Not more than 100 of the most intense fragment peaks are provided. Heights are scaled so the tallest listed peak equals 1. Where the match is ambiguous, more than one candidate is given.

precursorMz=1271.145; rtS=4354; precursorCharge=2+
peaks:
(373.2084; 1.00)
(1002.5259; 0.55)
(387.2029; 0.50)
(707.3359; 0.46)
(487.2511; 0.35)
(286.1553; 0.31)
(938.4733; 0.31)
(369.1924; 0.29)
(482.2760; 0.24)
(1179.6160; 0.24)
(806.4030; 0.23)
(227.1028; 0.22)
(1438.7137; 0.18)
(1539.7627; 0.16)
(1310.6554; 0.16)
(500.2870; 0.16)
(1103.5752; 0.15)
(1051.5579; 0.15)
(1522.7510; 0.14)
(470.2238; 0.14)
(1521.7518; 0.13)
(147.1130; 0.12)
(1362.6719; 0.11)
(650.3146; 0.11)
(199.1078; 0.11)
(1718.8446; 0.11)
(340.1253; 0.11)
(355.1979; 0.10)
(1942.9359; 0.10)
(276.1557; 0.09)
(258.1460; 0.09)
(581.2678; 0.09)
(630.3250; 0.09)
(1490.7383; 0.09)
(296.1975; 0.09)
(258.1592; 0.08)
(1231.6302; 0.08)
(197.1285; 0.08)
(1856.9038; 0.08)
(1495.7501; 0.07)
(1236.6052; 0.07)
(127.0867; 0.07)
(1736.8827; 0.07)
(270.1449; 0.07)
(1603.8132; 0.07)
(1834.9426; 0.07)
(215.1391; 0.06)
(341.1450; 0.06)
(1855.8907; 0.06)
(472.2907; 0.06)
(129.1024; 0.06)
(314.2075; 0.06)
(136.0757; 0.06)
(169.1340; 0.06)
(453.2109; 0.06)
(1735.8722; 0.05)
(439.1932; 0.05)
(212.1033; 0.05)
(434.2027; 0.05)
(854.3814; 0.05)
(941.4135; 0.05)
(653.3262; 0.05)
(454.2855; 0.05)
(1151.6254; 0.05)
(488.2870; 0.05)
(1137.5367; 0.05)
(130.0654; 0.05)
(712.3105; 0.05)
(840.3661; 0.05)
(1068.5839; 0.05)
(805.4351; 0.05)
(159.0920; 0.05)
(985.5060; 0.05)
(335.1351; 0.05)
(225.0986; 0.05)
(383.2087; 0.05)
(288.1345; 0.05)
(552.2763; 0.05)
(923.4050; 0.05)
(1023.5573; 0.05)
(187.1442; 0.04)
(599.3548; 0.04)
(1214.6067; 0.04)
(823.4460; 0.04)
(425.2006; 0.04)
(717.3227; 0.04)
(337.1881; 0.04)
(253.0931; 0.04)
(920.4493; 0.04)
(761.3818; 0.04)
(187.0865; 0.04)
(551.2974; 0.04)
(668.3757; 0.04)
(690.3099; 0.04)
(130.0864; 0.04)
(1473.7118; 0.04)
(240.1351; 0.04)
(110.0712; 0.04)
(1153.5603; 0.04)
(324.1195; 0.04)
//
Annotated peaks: immonium H 110.0712; y1-H2O 129.1024; y1-NH3 130.0864; immonium Y 136.0757; y1 147.1130; immonium W 159.0920; int. PV-CO 169.1340; int. TI-CO 187.1442; int. PV 197.1285; int. TP 199.1078; int. NP 212.1033; int. TI 215.1391; int. SH 225.0986; int. PE 227.1028; int. HD 253.0931; y2-H2O 258.1460; a2 258.1592; y2 276.1557; b2 286.1553; int. WT 288.1345; int. PVV 296.1975; int. TIV 314.2075; int. GYN 335.1351; int. SHD 340.1253; int. NPE 341.1450; y3-H2O 355.1979; b3-H2O 369.1924; y3 373.2084; b3 387.2029; int. VGYN 434.2027; int. VSHD 439.1932; int. SHDL 453.2109; y4-NH3 470.2238; a4 472.2907; b4-H2O 482.2760; y4 487.2511; b4 500.2870; b5 599.3548; int. PVVGYN 630.3250; y5 650.3146; b6-H2O 668.3757; y6-NH3 690.3099; y6 707.3359; b13-H2O++ 761.3818; b7-H2O 805.4351; y7 806.4030; b7 823.4460; b8 938.4733; y9-NH3 985.5060; y9 1002.5259; a9 1023.5573; b9 1051.5579; y10 1103.5752; a10 1151.6254; b10 1179.6160; y11-NH3 1214.6067; y11 1231.6302; b11 1310.6554; y12 1362.6719; b12 1438.7137; y13-NH3 1473.7118; y13 1490.7383; b13-H2O 1521.7518; b13-H2O isotope 1522.7510; b13 1539.7627; y14 1603.8132; y15 1718.8446; b15 1735.8722; b15 isotope 1736.8827; b16 1834.9426; y16 1855.8907; y16 isotope 1856.9038; y17 1942.9359
Peptide matches:
1. VWTIVSHDLQMQTPVVGYNPEK, very strong, 99%
Modified residues: none; Formula: C115H177N29O34S; Matched intensity: 87%; Backbone bonds with an ion: 19 of 21; Taxon: Homo sapiens; Observed mass: 2540.275 Da; Stretches of unproven order: V1-W2, P14-V15

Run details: The sample was prepared from Homo sapiens. Sample conditions: clinical group: histologically normal; time: adult; material: frontal cortex; extract: basic reversed-phase peptide fractionation; method: basic reversed-phase fractionation, LTQ Orbitrap Elite; fraction: 02. Proteolytic enzyme: trypsin. The technique used to fragment the peptides was HCD.